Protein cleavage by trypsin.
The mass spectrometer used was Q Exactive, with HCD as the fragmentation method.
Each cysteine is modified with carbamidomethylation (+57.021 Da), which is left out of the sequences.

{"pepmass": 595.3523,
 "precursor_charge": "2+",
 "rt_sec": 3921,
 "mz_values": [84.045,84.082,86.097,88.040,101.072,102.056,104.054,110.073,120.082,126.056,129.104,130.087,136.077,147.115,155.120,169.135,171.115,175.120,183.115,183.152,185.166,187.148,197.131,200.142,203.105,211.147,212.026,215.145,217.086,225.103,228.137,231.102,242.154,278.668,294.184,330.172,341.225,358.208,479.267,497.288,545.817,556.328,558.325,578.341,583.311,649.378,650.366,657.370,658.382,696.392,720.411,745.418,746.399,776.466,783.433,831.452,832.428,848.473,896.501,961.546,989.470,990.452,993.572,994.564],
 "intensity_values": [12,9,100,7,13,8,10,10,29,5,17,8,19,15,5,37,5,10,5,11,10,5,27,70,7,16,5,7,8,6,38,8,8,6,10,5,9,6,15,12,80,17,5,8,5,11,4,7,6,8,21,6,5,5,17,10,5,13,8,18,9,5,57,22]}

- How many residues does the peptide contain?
  11 residues in total.

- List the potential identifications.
  VPPISLSTTFK
Posterior probability: 0.99

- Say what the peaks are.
  m/z 147.115: y1+
m/z 583.311: y5+
m/z 696.392: y6+
m/z 783.433: y7+
m/z 993.572: y9+
m/z 497.288: y9++
m/z 545.817: y10++
m/z 197.131: b2+
m/z 294.184: b3+
m/z 129.104: y1-H2O+
m/z 130.087: y1-NH3+
m/z 169.135: a2+
m/z 183.152: int. PI-CO
m/z 203.105: int. TT
m/z 211.147: int. PI
m/z 84.082: immonium K-NH3
m/z 86.097: immonium L/I
m/z 120.082: immonium F

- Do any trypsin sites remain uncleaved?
  None were missed.

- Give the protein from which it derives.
  Cystathionine gamma-lyase (CTH, P32929), residues 38 to 48.